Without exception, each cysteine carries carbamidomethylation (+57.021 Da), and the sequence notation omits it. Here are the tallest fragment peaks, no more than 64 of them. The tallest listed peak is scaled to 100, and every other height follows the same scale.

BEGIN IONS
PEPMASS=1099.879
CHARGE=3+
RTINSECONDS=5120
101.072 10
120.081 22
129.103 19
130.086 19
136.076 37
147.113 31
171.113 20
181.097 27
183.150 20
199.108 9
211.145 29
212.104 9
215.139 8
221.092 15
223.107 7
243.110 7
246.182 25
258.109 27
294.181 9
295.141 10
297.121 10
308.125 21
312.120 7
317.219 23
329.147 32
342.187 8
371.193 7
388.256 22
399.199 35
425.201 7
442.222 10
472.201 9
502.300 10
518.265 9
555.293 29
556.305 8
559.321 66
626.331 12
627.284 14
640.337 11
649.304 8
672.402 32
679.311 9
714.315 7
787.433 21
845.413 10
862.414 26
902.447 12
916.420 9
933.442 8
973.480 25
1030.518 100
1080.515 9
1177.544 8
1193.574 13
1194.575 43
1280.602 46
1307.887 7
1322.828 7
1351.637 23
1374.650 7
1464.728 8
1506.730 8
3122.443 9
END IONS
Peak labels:
101.072  immonium Q
120.081  immonium F
129.103  y1-H2O
130.086  y1-NH3
136.076  immonium Y
147.113  y1
171.113  int VA
181.097  int PT-H2O
183.150  int PL-CO
199.108  int PT
211.145  int PL
212.104  int NP
215.139  int TI
221.092  b2
243.110  int GNA
246.182  y2
258.109  int QE
308.125  b3
317.219  y3
329.147  int AQE
342.187  int PLM
371.193  int QEL
388.256  y4
502.300  y5
518.265  b5
555.293  int PLMNV
559.321  y6
626.331  int PLMNVA
649.304  b6
672.402  y7
787.433  y8
862.414  b8
916.420  b9-NH3
933.442  b9
1030.518  y11
1080.515  b10
1177.544  b11-NH3
1193.574  y12
1194.575  b11
1280.602  y13
1351.637  y14
1374.650  b13-H2O
1464.728  y15
Suggested sequence: YGSPLMNVAFNPTIAQELASYGADDIGNAAVK (confident)
Theoretical neutral mass: 3296.6023 Da; Share of listed intensity explained: 80%; Backbone bonds with an ion: 21 of 31; Source protein: Zn-dependent protease (HMPREF9195_00437, A0AA87NUG7); Protein positions: 285-316; Stretches of unproven order: Y1-G2, P4-L5, N7-V8, P12-E17, G22-D24

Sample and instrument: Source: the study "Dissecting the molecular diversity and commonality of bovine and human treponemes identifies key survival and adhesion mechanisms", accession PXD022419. Sample details: material: cell pellet. Cleaved with trypsin. Analysis was carried out on Q Exactive.